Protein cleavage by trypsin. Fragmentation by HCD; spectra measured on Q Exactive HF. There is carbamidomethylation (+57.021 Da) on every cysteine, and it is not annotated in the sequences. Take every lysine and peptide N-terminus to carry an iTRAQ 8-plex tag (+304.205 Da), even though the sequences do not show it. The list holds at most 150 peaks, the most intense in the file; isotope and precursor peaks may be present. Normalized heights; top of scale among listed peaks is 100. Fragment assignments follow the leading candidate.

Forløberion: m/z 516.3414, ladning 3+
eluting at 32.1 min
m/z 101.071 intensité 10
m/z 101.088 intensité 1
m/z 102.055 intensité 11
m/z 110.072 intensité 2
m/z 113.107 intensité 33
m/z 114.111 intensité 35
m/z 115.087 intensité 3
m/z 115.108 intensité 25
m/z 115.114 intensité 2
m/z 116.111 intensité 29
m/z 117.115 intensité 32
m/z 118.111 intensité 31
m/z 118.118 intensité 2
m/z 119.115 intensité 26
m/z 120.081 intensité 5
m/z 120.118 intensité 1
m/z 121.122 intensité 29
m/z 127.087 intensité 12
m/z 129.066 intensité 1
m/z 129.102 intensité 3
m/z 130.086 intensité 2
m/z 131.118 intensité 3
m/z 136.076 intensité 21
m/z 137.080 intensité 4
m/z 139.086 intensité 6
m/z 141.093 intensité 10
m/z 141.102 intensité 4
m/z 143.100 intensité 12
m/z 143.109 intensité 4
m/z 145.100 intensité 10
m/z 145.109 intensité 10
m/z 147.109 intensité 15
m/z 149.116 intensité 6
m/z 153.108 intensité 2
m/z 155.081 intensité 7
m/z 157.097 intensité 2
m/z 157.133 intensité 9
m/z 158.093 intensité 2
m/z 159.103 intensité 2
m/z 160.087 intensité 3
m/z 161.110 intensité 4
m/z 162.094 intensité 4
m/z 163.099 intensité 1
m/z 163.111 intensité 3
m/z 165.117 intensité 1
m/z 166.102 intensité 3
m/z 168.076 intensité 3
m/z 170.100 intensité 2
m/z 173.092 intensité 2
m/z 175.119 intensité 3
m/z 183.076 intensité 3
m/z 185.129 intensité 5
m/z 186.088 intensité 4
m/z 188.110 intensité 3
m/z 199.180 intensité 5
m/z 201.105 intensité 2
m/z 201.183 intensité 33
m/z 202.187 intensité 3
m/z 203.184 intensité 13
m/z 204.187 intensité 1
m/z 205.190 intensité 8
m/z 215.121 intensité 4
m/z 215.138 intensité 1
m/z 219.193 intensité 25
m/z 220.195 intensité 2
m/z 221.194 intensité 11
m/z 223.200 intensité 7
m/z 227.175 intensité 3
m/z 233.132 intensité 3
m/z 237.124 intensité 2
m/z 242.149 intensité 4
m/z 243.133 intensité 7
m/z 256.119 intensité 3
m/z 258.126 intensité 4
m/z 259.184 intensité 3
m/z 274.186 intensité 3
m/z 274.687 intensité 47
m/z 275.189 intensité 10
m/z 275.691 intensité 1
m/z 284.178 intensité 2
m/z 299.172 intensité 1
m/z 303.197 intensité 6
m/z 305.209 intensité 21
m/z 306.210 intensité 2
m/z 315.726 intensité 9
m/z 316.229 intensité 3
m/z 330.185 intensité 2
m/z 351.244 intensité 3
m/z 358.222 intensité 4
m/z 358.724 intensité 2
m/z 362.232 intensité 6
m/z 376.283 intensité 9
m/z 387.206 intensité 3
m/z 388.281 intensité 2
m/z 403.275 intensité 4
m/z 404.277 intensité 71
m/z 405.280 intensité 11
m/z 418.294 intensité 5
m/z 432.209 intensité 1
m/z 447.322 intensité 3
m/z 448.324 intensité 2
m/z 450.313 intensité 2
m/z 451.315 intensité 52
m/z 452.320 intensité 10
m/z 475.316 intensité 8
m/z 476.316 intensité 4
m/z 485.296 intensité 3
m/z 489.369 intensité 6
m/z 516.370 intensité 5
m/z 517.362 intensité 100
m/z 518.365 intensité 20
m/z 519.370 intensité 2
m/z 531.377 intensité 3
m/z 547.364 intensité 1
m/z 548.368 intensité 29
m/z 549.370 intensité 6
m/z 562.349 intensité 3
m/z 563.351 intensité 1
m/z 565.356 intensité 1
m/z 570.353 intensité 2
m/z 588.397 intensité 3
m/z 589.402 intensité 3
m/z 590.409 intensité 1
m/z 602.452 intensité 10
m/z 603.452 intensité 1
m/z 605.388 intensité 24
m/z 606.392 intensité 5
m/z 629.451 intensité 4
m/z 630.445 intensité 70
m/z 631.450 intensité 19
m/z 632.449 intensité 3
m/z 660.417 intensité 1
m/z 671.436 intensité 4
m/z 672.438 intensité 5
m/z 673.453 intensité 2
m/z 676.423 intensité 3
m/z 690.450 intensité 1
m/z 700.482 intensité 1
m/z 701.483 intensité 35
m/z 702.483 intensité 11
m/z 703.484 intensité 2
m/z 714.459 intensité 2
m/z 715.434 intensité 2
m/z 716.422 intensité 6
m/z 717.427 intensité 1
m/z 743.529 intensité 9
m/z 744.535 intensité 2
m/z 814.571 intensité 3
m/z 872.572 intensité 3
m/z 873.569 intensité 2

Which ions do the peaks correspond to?
451.315 -> y1+, 548.368 -> y2+, 274.687 -> y2++, 605.388 -> y3+, 303.197 -> y3++, 404.277 -> b1+, 630.445 -> b3+, 701.483 -> b4+, 814.571 -> b5+, 715.434 -> y4-H2O+, 716.422 -> y4-NH3+, 376.283 -> a1+, 489.369 -> a2+, 602.452 -> a3+, 127.087 -> int GP-CO, 155.081 -> int GP, 157.133 -> int IA-CO, 158.093 -> int QG-CO, 185.129 -> int IA, 186.088 -> int QG, 199.180 -> int LI-CO, 227.175 -> int LI, 242.149 -> int LQ, 299.172 -> int LQG, 101.071 -> Q immonium, 305.209 -> intact tag, 113.107 -> reporter ion, 114.111 -> reporter ion, 115.108 -> reporter ion, 115.114 -> reporter ion, 116.111 -> reporter ion, 117.115 -> reporter ion, 118.111 -> reporter ion, 118.118 -> reporter ion, 119.115 -> reporter ion, 120.118 -> reporter ion, 121.122 -> reporter ion, 275.189 -> y2++ 13C, 275.691 -> y2++ 13C2, 306.210 -> intact tag 13C, 405.280 -> b1+ 13C, 452.320 -> y1+ 13C, 549.370 -> y2+ 13C, 603.452 -> a3+ 13C, 606.392 -> y3+ 13C, 631.450 -> b3+ 13C, 632.449 -> b3+ 13C2, 702.483 -> b4+ 13C, 703.484 -> b4+ 13C2, 717.427 -> y4-NH3+ 13C

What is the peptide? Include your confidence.
VLIALQGPK
Probability correct: 99%

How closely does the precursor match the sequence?
The theoretical value, m/z 516.3429, yields a relative error of -2.8 ppm.

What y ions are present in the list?
y1, y2 and y3.

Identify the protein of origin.
Aminomethyltransferase (gcvT, B0JJ08), residues 151 to 159.